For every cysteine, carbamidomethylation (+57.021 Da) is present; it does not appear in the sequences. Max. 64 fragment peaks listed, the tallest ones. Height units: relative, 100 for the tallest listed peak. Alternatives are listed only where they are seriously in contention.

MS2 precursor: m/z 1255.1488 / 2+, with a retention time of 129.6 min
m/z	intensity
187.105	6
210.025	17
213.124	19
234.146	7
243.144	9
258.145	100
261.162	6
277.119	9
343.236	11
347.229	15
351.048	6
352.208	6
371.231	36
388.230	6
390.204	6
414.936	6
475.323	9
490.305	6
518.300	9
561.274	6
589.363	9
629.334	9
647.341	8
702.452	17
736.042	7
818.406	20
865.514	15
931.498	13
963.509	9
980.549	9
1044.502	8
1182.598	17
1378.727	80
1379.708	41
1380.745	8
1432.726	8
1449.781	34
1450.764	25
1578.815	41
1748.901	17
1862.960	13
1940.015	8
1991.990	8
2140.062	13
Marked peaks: 258.15: b3+ | 1378.73: y12+ | 1578.82: y14+ | 371.23: b4+ | 1449.78: y13+ | 818.41: b8+ | 1748.90: y16+ | 702.45: y6+ | 1182.60: y10+ | 347.23: y3+ | 865.51: y7+ | 1862.96: y17+ | 931.50: b9+ | 343.24: a4+ | 980.55: y8+ | 518.30: b5+ | 475.32: y4+ | 243.14: int(NK) | 963.51: y8-NH3+ | 629.33: b6-H2O+ | 277.12: int(FE) | 589.36: y5+ | 647.34: b6+ | 1432.73: y13-NH3+ | 1991.99: y18+ | 234.15: y2+ | 490.31: a5+ | 390.20: int(IFE) | 261.16: int(IF)
Assignment: SAVIFENGIEAPVSDDYLNKLSK
Estimated probability: 99%
Theoretical neutral mass: 2508.2748 Da; Mass error: +3.3 ppm; Bond coverage: 17 of 22; Source protein: AMP-dependent synthetase/ligase domain-containing protein (LtaPh_3006500, A0A640KM09); Position in protein: 394-416; Measured neutral mass: 2508.283 Da

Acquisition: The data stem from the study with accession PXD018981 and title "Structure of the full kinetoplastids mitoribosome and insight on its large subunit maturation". The study's record names Leishmania tarentolae and Trypanosoma cruzi cruzi. Enzyme: trypsin. The measurements used Q Exactive as the mass spectrometer and HCD for fragmentation.